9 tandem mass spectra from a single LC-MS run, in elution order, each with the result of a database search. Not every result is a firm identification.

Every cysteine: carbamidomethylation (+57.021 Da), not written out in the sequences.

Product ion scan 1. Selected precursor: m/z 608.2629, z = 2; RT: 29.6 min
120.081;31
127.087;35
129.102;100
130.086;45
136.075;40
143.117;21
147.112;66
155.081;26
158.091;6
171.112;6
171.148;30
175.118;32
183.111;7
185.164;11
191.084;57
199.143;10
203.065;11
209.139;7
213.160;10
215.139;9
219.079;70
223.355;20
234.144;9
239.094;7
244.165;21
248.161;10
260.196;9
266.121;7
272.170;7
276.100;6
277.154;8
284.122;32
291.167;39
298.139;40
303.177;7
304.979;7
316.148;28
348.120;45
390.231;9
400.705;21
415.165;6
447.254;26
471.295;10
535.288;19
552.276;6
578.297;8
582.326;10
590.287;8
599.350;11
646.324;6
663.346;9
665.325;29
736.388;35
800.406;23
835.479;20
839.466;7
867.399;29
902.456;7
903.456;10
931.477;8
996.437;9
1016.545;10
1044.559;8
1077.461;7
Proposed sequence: M[Oxidation]AEMASMGVGSK as its M+1 isotope (near certain, 99%)
Measured neutral mass: 1214.511 Da (M+1 peak)
Peak annotations: 147.112 y1; 234.144 y2; 291.167 y3; 390.231 y4; 447.254 y5; 578.297 y6; 665.325 y7; 867.399 y9; 996.437 y10; 219.079 b2; 348.120 b3; 129.102 y1-H2O; 130.086 y1-NH3; 155.081 b2-CH4SO; 284.122 b3-CH4SO; 415.165 b4-CH4SO; 191.084 a2; 276.100 int SMG

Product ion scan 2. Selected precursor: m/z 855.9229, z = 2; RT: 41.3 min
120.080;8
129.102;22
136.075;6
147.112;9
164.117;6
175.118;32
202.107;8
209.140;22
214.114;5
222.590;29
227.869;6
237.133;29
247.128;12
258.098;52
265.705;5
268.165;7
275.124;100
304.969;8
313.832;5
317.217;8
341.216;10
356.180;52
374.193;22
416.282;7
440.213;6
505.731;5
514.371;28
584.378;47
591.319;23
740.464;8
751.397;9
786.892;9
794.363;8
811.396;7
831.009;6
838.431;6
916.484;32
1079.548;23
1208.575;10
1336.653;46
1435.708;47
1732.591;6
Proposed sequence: HHVQEYPVEFPATR as its M+1 isotope (near certain, 99%)
From protein: DNA (cytosine-5)-methyltransferase 3B (Dnmt3b, O88509); Measured neutral mass: 1709.831 Da (M+1 peak)
Peak annotations: 175.118 y1; 591.319 y5; 916.484 y8; 1079.548 y9; 1208.575 y10; 1336.653 y11; 1435.708 y12; 786.892 y13^2; 275.124 b2; 374.193 b3; 794.363 b6; 356.180 b3-H2O; 247.128 a2; 209.140 int HV-CO; 237.133 int HV; 120.080 imm. F; 136.075 imm. Y

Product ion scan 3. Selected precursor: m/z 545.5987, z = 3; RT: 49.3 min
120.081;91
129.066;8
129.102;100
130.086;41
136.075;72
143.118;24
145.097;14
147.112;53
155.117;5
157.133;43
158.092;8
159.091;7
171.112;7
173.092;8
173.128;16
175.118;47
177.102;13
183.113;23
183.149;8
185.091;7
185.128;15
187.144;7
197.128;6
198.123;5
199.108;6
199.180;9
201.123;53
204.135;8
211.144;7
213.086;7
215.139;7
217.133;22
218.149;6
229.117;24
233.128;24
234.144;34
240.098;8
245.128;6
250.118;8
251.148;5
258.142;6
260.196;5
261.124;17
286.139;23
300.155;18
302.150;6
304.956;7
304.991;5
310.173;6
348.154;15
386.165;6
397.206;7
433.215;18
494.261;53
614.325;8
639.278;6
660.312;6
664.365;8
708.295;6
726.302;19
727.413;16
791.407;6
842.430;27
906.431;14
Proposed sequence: ATEEHASPFGIPYSK as its M+1 isotope (near certain, 99%)
From protein: Protein FAM83G (Fam83g, Q5SWY7); Measured neutral mass: 1633.774 Da (M+1 peak)
Peak annotations: 147.112 y1; 234.144 y2; 397.206 y3; 199.108 y3^2; 494.261 y4; 664.365 y6; 173.092 b2; 639.278 b6; 726.302 b7; 129.102 y1-H2O; 130.086 y1-NH3; 708.295 b7-H2O; 145.097 a2; 302.150 int PFG; 348.154 int PYS; 120.081 imm. F; 136.075 imm. Y

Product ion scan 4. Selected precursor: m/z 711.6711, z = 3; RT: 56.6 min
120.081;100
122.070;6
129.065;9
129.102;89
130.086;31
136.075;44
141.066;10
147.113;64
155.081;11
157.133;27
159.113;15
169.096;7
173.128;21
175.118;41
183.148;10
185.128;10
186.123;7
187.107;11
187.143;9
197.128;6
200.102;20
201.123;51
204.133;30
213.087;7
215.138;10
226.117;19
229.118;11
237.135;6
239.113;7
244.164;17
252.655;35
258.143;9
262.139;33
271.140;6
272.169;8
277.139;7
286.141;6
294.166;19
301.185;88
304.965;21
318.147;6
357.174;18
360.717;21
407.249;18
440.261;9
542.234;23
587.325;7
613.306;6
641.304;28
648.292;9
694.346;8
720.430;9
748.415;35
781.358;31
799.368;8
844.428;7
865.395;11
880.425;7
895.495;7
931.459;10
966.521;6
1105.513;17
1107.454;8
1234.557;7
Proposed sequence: HRLPPFFEGN[Deamidated]GTETMDPGK as its M+2 isotope (likely, 80%); or HRLPPFFEGNGTETMDPGK as its M+3 isotope (long shot, 5%)
From protein: Ribosomal oxygenase 2 (Riox2, Q8CD15); Measured neutral mass: 2131.991 Da (M+2 peak)
Peak annotations (top candidate): 147.113 y1; 204.133 y2; 301.185 y3; 648.292 y6; 1107.454 y11; 294.166 b2; 407.249 b3; 252.655 b4^2; 748.415 b6; 895.495 b7; 129.102 y1-H2O; 130.086 y1-NH3; 186.123 y2-H2O; 187.107 y2-NH3; 277.139 b2-NH3; 720.430 a6; 120.081 imm. F

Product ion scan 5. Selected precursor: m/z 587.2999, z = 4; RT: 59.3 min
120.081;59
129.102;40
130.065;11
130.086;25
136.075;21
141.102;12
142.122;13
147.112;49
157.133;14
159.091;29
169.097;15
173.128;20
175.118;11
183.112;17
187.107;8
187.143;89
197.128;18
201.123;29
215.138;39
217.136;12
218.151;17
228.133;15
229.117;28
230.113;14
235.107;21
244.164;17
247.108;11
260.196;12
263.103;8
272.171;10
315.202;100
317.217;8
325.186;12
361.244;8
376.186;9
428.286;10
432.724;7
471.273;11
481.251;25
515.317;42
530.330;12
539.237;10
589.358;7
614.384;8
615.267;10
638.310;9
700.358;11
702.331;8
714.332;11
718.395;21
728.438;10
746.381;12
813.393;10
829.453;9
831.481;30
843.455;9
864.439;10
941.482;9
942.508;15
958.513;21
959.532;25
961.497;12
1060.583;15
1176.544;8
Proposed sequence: IDFSPDGHHAVVQVDNVSLPAK as its M+1 isotope (near certain, 99%)
From protein: Transcription initiation factor TFIID subunit 7-like (Taf7l, Q9D3R9); Measured neutral mass: 2345.170 Da (M+1 peak)
Peak annotations: 147.112 y1; 218.151 y2; 315.202 y3; 428.286 y4; 515.317 y5; 614.384 y6; 728.438 y7; 843.455 y8; 942.508 y9; 229.117 b2; 376.186 b3; 539.237 b10^2; 1176.544 b11; 638.310 b12^2; 702.331 b13^2; 129.102 y1-H2O; 130.086 y1-NH3; 201.123 a2; 120.081 imm. F

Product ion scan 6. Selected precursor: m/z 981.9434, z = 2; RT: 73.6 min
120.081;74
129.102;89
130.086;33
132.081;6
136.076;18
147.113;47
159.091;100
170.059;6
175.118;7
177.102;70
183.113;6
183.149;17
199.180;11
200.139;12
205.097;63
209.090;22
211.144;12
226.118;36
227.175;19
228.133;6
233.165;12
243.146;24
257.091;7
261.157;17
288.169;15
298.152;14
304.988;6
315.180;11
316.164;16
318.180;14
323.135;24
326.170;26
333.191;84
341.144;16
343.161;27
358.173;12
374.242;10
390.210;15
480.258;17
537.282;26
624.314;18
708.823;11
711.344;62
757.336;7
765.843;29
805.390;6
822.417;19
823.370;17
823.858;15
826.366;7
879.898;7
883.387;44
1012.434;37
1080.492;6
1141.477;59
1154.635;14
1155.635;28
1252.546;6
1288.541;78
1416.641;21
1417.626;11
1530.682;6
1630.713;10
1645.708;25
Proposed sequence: GFLN[Deamidated]NKFEEGDSSGFWK (near certain, 98%)
Precursor error: -3.7 ppm; From protein: ATP-dependent RNA helicase DDX4 (Ddx4, Q61496); Measured neutral mass: 1961.872 Da
Peak annotations: 147.113 y1; 333.191 y2; 480.258 y3; 537.282 y4; 624.314 y5; 711.344 y6; 826.366 y7; 883.387 y8; 1012.434 y9; 1141.477 y10; 1288.541 y11; 1416.641 y12; 708.823 y12^2; 1530.682 y13; 765.843 y13^2; 1645.708 y14; 879.898 y15^2; 205.097 b2; 318.180 b3; 822.417 b7; 1080.492 b9; 1252.546 b11; 1630.713 b15; 129.102 y1-H2O; 130.086 y1-NH3; 315.180 y2-H2O; 316.164 y2-NH3; 757.336 y13-NH3^2; 805.390 b7-NH3; 177.102 a2; 233.165 int FL-CO; 243.146 int NK; 261.157 int FL; 343.161 int LN[Deamidated]N; 358.173 int N[Deamidated]NK; 390.210 int NKF; 120.081 imm. F; 159.091 imm. W

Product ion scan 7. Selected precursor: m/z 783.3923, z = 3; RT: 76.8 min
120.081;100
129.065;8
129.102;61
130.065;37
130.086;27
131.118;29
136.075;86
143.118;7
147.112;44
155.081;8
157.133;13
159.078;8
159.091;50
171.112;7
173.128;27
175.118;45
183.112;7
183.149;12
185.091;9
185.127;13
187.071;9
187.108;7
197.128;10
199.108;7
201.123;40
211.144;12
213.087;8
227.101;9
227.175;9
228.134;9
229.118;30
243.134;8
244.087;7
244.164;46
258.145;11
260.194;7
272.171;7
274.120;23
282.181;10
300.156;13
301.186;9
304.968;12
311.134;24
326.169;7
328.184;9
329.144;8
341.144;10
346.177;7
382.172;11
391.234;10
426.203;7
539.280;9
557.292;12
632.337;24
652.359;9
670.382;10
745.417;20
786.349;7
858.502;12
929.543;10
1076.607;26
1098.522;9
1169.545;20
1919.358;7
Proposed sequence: EAQAAWETQQQFALLQTEVR as its M+1 isotope (very likely, 90%)
From protein: Centrobin (Cntrob, Q8CB62); Measured neutral mass: 2347.155 Da (M+1 peak)
Peak annotations: 175.118 y1; 632.337 y5; 745.417 y6; 858.502 y7; 929.543 y8; 1076.607 y9; 329.144 b3; 786.349 b7; 311.134 b3-H2O; 382.172 b4-H2O; 120.081 imm. F; 159.091 imm. W

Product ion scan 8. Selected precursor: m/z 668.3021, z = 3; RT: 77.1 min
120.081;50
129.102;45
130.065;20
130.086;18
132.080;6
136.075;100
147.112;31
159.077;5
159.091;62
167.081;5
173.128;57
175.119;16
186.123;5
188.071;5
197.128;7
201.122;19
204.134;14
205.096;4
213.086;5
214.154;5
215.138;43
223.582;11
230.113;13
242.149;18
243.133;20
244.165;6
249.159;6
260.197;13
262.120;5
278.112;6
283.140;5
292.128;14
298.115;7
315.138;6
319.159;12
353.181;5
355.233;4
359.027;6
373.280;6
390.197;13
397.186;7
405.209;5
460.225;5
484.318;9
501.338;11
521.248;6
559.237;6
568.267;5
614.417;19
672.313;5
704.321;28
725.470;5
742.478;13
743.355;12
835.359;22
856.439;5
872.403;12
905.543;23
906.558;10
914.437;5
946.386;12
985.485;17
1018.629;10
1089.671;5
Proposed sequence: SLYGGFVEWQMGEQADGK as its M+1 isotope (very likely, 90%)
From protein: Diphosphomevalonate decarboxylase (Mvd, Q99JF5); Measured neutral mass: 2001.884 Da (M+1 peak)
Peak annotations: 147.112 y1; 204.134 y2; 319.159 y3; 390.197 y4; 704.321 y7; 835.359 y8; 201.122 b2; 129.102 y1-H2O; 130.086 y1-NH3; 186.123 y2-H2O; 946.386 y9-NH3; 173.128 a2; 205.096 int GF; 262.120 int GGF; 278.112 int YGG; 120.081 imm. F; 136.075 imm. Y; 159.091 imm. W

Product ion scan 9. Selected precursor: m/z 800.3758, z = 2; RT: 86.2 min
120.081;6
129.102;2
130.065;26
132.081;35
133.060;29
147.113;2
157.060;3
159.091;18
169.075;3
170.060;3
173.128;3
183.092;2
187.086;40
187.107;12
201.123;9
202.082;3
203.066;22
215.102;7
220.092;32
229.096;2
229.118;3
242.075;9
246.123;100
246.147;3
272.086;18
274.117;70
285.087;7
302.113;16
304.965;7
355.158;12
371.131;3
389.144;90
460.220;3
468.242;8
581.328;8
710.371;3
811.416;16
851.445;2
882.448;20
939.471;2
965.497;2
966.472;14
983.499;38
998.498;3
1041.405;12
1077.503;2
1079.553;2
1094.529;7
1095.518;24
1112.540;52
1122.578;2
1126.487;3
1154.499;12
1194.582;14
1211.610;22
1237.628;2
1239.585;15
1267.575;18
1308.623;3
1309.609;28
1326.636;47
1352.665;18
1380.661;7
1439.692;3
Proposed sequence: SWDVETATELLLSN and a sodium ion in place of a proton (+21.982 Da), position not fixed by the fragments (very likely, 90%)
From protein: Ubiquitin-conjugating enzyme E2 K (Ube2k, P61087); Measured neutral mass: 1598.737 Da
Peak annotations: 133.060 y1; 220.092 y2; 710.371 y6; 811.416 y7; 882.448 y8; 983.499 y9; 1112.540 y10; 1211.610 y11; 1326.636 y12; 274.117 b2; 389.144 b3; 1041.405 b9; 1154.499 b10; 1267.575 b11; 1380.661 b12; 202.082 y2-H2O; 203.066 y2-NH3; 965.497 y9-H2O; 966.472 y9-NH3; 1094.529 y10-H2O; 1095.518 y10-NH3; 1194.582 y11-NH3; 1308.623 y12-H2O; 1309.609 y12-NH3; 371.131 b3-H2O; 246.123 a2; 1239.585 a11; 1352.665 a12; 173.128 int LS-CO; 187.107 int DV-CO; 201.123 int LS; 215.102 int DV; 229.118 int VE; 302.113 int WD; 159.091 imm. W

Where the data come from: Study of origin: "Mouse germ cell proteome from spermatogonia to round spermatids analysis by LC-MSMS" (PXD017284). The biological material was derived from Mus musculus. Digestion protease: trypsin. Instrument: Q Exactive HF (fragmentation by HCD).